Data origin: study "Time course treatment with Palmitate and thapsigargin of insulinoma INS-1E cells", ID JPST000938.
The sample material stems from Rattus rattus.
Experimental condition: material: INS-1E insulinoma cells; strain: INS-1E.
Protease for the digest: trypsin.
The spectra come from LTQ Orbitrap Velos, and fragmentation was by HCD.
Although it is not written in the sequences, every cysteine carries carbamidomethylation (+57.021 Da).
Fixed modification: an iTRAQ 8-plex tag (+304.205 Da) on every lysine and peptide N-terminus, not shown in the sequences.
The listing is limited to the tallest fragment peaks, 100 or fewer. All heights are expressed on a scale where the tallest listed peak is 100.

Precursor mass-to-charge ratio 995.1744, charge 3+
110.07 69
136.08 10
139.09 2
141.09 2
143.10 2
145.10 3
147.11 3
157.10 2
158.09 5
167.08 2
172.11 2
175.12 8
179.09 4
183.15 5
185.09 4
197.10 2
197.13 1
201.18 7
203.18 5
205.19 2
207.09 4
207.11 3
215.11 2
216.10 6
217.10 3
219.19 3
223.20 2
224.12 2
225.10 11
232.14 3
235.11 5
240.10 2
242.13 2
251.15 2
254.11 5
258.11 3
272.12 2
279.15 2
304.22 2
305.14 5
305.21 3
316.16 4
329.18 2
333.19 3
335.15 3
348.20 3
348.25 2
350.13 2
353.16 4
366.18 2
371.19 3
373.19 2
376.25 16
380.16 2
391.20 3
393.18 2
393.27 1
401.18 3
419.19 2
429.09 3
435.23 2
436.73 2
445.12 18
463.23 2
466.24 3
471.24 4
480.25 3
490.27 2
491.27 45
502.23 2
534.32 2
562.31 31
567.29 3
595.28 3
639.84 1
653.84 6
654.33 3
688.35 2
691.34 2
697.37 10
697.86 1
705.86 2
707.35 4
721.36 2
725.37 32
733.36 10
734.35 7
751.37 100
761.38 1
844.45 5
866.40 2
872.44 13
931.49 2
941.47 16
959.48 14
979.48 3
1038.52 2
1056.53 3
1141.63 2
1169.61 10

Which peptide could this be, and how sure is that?
ADAYFSPIHSQLEQLLDPSSFTGR (prob. 0.99)

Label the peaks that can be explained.
| m/z | ion |
|---|---|
| 751.37 | y7+ |
| 110.07 | imm H |
| 491.27 | b2+ |
| 725.37 | b4+ |
| 562.31 | b3+ |
| 376.25 | b1+ |
| 941.47 | b6-H2O+ |
| 959.48 | b6+ |
| 872.44 | b5+ |
| 225.10 | internal HS |
| 136.08 | imm Y |
| 697.37 | a4+ |
| 733.36 | y7-H2O+ |
| 1169.61 | b8+ |
| 175.12 | y1+ |
| 734.35 | y7-NH3+ |
| 653.84 | b9++ |
| 216.10 | internal SQ |
| 254.11 | internal PSS-H2O |
| 158.09 | y1-NH3+ |
| 844.45 | a5+ |
| 235.11 | internal AY |
| 353.16 | internal HSQ |
| 207.09 | internal HS-H2O |
| 316.16 | y3-NH3+ |
| 185.09 | internal SP |
| 567.29 | y5+ |
| 258.11 | internal EQ |
| 371.19 | internal QLE |
| 335.15 | internal HSQ-H2O |
| 348.20 | internal PIH |
| 207.11 | internal AY-CO |
| 333.19 | y3+ |
| 466.24 | internal IHSQ |
| 654.33 | y6+ |
| 480.25 | y4+ |
| 232.14 | y2+ |
| 305.21 | tag ion |
| 979.48 | y9+ |
| 1056.53 | b7+ |
| 931.49 | a6+ |
| 157.10 | internal SP-CO |
| 1141.63 | a8+ |
| 463.23 | y4-NH3+ |
| 866.40 | y8+ |
| 272.12 | internal PSS |
| 1038.52 | b7-H2O+ |
| 167.08 | internal SP-H2O |
| 348.25 | a1+ |
| 688.35 | b10-H2O++ |
| 419.19 | internal PSSF |
| 329.18 | internal SQL |
| 215.11 | y2-NH3+ |
| 197.10 | internal HS-CO |
| 240.10 | internal EQ-H2O |
| 435.23 | internal SPIH |
| 534.32 | a3+ |
| 350.13 | internal DAY |
| 393.18 | internal SFTG |
| 251.15 | internal IH |
| 761.38 | b11++ |

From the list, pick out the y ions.
y1, y2, y3, y4, y5, y6, y7, y8 and y9.

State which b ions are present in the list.
b1, b2, b3, b4, b5, b6, b7, b8, b9 and b11.